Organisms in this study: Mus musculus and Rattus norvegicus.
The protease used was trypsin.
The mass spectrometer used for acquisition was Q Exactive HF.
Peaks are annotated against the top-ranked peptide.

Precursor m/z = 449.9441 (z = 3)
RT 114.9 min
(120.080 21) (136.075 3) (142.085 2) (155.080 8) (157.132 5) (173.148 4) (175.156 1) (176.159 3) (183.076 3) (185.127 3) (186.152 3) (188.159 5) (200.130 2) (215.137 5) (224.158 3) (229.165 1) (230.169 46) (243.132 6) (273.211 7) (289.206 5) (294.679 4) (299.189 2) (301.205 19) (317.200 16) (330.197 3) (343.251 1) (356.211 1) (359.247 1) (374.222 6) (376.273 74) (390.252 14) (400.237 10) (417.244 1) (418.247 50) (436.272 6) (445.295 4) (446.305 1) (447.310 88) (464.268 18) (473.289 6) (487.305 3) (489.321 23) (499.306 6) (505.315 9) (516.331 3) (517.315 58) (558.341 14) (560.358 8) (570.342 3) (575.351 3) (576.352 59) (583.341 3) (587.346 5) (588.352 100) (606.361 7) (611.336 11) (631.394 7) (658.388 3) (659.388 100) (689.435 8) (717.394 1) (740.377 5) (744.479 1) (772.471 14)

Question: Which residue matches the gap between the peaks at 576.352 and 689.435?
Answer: gap=113.083; residue=leucine or isoleucine (L/I); residue mass=113.084

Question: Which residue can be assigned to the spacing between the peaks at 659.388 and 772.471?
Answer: A residue mass of 113.084, that of leucine or isoleucine (L/I), matches the observed gap of 113.083.

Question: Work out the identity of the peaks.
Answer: 376.273 (y1 +K(+229.16)), 447.310 (y2 +A), 224.158 (y2++), 576.352 (y3 +E), 689.435 (y4 +L), 317.200 (b1 +(+229.16)-S), 418.247 (b2 +T), 517.315 (b3 +V), 588.352 (b4 +A), 659.388 (b5 +A), 772.471 (b6 +L), 359.247 (y1-NH3), 558.341 (y3-H2O), 400.237 (b2-H2O), 499.306 (b3-H2O), 570.342 (b4-H2O), 289.206 (a1), 390.252 (a2), 489.321 (a3), 560.358 (a4), 631.394 (a5), 744.479 (a6), 157.132 (AL-CO internal), 185.127 (AL internal), 215.137 (LE-CO internal), 243.132 (LE internal), 230.169 (tag ion)

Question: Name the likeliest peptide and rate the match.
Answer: (+229.16)-STVAALEAK(+229.16)
Estimated probability: 0.99

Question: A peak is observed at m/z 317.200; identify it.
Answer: m/z 317.200 is assigned as b1, that is, the first residue (S), charge 1+.